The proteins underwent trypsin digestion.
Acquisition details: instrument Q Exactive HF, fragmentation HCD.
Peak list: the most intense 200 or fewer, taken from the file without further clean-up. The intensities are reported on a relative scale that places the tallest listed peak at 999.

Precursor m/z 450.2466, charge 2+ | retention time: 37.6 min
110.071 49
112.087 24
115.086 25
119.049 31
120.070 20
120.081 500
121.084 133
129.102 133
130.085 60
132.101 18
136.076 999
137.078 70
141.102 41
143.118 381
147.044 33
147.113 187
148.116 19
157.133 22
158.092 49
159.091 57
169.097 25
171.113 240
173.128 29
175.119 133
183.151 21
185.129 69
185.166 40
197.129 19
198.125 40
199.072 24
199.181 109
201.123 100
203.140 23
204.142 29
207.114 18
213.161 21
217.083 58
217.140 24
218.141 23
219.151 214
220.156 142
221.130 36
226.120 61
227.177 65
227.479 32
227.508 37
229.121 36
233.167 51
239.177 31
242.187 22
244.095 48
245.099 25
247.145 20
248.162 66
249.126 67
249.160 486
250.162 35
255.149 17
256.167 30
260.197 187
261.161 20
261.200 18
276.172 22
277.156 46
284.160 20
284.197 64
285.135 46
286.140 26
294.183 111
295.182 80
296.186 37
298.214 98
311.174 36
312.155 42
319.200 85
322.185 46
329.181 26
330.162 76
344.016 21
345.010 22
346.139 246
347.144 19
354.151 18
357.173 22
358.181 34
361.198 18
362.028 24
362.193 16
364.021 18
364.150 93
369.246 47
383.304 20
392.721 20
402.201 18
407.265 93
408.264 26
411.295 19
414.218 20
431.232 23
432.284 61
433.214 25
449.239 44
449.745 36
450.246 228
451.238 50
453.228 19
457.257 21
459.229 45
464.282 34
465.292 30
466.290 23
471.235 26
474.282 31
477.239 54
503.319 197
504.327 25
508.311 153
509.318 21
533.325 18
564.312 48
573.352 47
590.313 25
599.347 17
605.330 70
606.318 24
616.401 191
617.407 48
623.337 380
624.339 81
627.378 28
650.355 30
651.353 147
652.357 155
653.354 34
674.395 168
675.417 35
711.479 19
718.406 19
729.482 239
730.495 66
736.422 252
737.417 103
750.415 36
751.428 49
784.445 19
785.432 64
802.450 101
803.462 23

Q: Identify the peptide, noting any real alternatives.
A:
  YLDTFLK, 99%

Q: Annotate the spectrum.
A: 120.081 = Imm-F, 121.084 = Imm-F isotope, 129.102 = y1-H2O, 130.085 = y1-NH3, 136.076 = Imm-Y, 137.078 = Imm-Y isotope, 147.113 = y1, 148.116 = y1 isotope, 242.187 = y2-H2O, 249.160 = a2, 250.162 = a2 isotope, 260.197 = y2, 261.200 = y2 isotope, 277.156 = b2, 346.139 = internal DTF-H2O, 347.144 = internal DTF-H2O isotope, 364.150 = internal DTF, 407.265 = y3, 408.264 = y3 isotope, 450.246 = parent 2+, 508.311 = y4, 509.318 = y4 isotope, 605.330 = y5-H2O, 606.318 = y5-NH3, 623.337 = y5, 624.339 = y5 isotope, 718.406 = y6-H2O, 736.422 = y6
Probably co-isolated: AVLLALATK, charge 2, m/z 450.30; its peaks: 171.113 = b2, 248.162 = y2, 284.197 = b3, 319.200 = y3, 432.284 = y4, 503.319 = y5, 616.401 = y6, 729.482 = y7